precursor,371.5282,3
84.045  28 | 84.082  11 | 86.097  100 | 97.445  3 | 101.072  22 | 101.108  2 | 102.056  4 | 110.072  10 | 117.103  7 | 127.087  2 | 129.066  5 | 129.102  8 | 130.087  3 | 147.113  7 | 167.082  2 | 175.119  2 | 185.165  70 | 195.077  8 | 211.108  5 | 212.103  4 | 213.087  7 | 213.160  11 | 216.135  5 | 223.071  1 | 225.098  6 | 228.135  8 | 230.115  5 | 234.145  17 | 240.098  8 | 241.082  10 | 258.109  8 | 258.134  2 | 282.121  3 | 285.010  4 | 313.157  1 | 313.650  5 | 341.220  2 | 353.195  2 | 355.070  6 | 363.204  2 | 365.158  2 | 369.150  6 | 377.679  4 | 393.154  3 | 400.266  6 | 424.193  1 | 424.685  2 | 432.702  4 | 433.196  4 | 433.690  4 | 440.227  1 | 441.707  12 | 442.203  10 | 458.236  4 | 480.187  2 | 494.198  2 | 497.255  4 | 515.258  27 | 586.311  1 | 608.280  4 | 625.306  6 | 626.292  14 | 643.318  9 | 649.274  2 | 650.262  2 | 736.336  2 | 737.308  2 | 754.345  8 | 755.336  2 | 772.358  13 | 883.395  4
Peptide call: LVQEQGSHSK
Match confidence: 0.99
Next best: none found
Mods: none
Monoisotopic mass: 1111.5622 Da
Backbone bonds with an ion: 7 of 9
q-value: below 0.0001
Protein match: Myosin-10 (Myh10, Q61879)
Protein positions: 553-562
Protein's organism: Mus musculus
Matched peaks: imm(E-H2O) = 84.045 | imm(K-NH3) = 84.082 | imm(L/I) = 86.097 | imm(Q) = 101.072 | imm(K) = 101.108 | imm(E) = 102.056 | imm(H) = 110.072 | y1-H2O = 129.102 | y1-NH3 = 130.087 | y1 = 147.113 | a2 = 185.165 | b2 = 213.160 | y2-H2O = 216.135 | int SH = 225.098 | int VQ = 228.135 | int QE-CO = 230.115 | y2 = 234.145 | int QE-H2O = 240.098 | int QE = 258.109 | y5++ = 258.134 | int GSH = 282.121 | y6-H2O++ = 313.157 | y6-NH3++ = 313.650 | b3 = 341.220 | y3-H2O = 353.195 | int GSHS = 369.150 | y7-H2O++ = 377.679 | b8++ = 440.227 | y8-H2O++ = 441.707 | y8-NH3++ = 442.203 | y4 = 458.236 | y5-H2O = 497.255 | y5 = 515.258 | y6-H2O = 625.306 | y6-NH3 = 626.292 | y6 = 643.318 | y7-H2O = 754.345 | y7-NH3 = 755.336 | y7 = 772.358 | y8-NH3 = 883.395

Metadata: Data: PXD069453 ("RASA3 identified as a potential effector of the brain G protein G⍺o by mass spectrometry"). Sampled organism(s): Mus musculus. The sample: material: whole brain lysate immunoprecipitate; treatment: anti-Gαo IP, GTPγS; dose: 100 µM nucleotide; extract: gel plug in-gel tryptic digest. The sample was digested using trypsin. Spectra from Q Exactive Plus, fragmentation method HCD.